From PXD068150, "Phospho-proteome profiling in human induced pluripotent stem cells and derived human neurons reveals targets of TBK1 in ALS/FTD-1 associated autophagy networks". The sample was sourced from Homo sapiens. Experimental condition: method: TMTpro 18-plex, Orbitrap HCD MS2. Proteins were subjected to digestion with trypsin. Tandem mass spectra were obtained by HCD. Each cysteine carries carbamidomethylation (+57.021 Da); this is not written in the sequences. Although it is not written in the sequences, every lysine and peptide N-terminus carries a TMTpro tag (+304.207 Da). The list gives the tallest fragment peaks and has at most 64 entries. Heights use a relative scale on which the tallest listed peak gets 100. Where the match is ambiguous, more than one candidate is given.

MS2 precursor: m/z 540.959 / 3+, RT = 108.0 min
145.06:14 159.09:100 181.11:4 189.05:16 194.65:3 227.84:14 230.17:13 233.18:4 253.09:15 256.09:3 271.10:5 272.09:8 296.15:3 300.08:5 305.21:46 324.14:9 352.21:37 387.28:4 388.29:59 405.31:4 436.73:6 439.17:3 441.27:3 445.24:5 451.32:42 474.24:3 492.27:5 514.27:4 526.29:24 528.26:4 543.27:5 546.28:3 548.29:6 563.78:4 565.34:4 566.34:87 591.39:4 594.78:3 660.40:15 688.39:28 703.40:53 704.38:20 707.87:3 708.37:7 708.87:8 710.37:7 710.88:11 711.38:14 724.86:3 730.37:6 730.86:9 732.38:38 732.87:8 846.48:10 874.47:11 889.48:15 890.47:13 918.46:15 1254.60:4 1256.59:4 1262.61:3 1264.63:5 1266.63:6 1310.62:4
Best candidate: NANQADHDK
Certainty: good
Molecular formula: C55[13C]14H111N17[15N]4O23
Bond coverage: 4 of 8
Protein: Thrombospondin-1 (THBS1, P07996)
Protein positions: 879-887
Taxon: Homo sapiens
Neutral mass: 1619.855 Da
Order not shown by the fragments: N1-Q4, A5-D6
What each peak is: y2 566.34, y3 703.40, intact tag 305.21, y1 451.32, b4 732.38, y3++ 352.21, b6 918.46, y5 889.48, a6 890.47, y5-NH3++ 436.73, y5++ 445.24, b7++ 528.26